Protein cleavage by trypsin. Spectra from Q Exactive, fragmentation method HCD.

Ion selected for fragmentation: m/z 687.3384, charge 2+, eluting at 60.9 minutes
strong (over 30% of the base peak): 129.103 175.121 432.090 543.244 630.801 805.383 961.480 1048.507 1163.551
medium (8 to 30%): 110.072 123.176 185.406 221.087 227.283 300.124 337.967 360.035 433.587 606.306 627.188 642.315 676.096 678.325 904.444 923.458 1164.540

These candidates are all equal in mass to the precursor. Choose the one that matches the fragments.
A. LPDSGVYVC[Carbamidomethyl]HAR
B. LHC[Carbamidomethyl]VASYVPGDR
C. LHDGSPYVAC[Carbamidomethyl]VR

Option A, LPDSGVYVC[Carbamidomethyl]HAR. For the b and y ions, the match counts are 8 for A, 2 for B and 2 for C.

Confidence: near certain, 99%
Ion assignments: y1 (175.12), y4 (543.24), y5 (642.32), y6 (805.38), y7 (904.44), y8 (961.48), y9 (1048.51), y10 (1163.55), y11 2+ (630.80), parent-H2O 2+ (678.33), internal PDS (300.12), immonium H (110.07)